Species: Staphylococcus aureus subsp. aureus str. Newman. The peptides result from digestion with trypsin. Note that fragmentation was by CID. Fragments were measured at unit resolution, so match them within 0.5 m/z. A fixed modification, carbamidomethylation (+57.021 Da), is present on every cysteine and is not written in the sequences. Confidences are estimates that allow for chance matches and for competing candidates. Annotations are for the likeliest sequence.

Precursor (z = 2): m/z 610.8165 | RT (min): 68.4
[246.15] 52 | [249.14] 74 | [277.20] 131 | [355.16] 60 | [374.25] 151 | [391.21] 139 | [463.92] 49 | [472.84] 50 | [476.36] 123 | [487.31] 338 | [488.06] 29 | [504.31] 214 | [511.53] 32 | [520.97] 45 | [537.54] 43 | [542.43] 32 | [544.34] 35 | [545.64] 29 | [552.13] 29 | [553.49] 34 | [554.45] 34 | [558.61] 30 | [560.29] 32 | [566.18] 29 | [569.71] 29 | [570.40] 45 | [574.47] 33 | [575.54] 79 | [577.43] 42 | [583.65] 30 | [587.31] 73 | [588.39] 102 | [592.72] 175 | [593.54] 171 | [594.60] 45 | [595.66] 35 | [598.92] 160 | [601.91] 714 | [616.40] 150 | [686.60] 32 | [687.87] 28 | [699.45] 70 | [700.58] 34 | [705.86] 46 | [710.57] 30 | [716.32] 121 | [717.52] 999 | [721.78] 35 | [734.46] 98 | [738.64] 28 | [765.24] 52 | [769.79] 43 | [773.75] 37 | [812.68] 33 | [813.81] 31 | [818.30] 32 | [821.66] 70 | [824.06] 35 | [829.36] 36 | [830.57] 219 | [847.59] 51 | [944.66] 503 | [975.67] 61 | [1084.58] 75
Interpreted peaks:
- 246.15: y2+ +AR
- 616.40: y5+ +EIQ
- 717.52: y6+ +T
- 830.57: y7+ +L
- 944.66: y8+ +N
- 472.84: y8++
- 277.20: b2+ +FE
- 391.21: b3+ +N
- 504.31: b4+ +L
- 734.46: b6+ +TE
- 847.59: b7+ +I
- 975.67: b8+ +Q
- 699.45: y6-H2O+
- 587.31: b5-H2O+
- 588.39: b5-NH3+
- 716.32: b6-H2O+
- 249.14: a2+
- 476.36: a4+
- 374.25: y3+ or b3-NH3+
- 487.31: y4+ or b4-NH3+
- 601.91: precursor-H2O++
- 700.58: y6-H2O+ 13C
Top hit: FENLTEIQAR (99%)
Formula: C53H85N15O18
Monoisotopic mass: 1219.6197 Da
Precursor error: -1.0 ppm
Share of listed intensity explained: 69%
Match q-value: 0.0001
Protein: Uncharacterized protein (NWMN_2348, A0A0H3KAA6)
Position in protein: 97-106
Species: Staphylococcus aureus